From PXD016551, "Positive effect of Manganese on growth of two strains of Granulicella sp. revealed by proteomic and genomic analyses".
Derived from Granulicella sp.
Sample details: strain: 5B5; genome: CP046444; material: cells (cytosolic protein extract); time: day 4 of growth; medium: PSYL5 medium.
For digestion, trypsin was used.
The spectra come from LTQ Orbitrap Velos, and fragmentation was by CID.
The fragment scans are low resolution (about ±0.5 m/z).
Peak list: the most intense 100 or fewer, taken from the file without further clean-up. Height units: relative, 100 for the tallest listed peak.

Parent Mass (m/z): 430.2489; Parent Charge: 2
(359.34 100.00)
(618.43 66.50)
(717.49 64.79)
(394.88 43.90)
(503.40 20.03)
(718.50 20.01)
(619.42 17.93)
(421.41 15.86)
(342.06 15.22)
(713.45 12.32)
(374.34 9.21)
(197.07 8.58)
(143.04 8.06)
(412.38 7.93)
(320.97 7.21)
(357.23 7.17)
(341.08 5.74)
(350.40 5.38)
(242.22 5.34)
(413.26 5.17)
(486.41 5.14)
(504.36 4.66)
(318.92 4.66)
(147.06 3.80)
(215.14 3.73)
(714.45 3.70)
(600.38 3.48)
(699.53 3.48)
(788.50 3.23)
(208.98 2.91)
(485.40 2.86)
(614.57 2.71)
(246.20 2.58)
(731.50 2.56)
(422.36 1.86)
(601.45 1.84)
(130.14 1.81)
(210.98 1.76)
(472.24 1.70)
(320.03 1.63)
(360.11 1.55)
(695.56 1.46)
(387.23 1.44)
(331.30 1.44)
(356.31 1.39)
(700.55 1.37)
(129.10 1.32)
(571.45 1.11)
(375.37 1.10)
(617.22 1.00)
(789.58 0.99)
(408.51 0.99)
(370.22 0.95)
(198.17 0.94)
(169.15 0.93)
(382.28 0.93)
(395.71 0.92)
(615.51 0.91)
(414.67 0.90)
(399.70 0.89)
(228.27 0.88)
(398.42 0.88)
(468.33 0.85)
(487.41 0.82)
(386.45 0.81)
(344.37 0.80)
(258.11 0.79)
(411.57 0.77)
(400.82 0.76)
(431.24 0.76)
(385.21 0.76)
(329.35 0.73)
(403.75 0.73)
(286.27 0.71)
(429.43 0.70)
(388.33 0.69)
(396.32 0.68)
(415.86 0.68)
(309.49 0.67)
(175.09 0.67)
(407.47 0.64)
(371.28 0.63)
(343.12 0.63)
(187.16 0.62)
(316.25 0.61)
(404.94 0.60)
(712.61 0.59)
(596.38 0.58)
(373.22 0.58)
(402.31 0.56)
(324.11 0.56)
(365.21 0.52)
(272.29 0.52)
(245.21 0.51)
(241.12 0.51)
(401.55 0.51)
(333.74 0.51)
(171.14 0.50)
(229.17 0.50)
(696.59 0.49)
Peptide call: AAVDEKVK [99%]
Monoisotopic mass: 858.4811 Da; Precursor error: +2.5 ppm; Explained intensity: 75%; Precursor neutral mass: 858.483 Da
Fragment ions:
- 147.06: y1
- 246.20: y2
- 374.34: y3
- 503.40: y4
- 618.43: y5
- 717.49: y6
- 359.34: y6++
- 788.50: y7
- 394.88: y7++
- 143.04: b2
- 242.22: b3
- 713.45: b7
- 485.40: y4-H2O
- 600.38: y5-H2O
- 699.53: y6-H2O
- 421.41: p-H2O++
- 375.37: y3 isotope
- 504.36: y4 isotope
- 601.45: y5-H2O isotope
- 619.42: y5 isotope
- 700.55: y6-H2O isotope
- 714.45: b7 isotope
- 718.50: y6 isotope
- 789.58: y7 isotope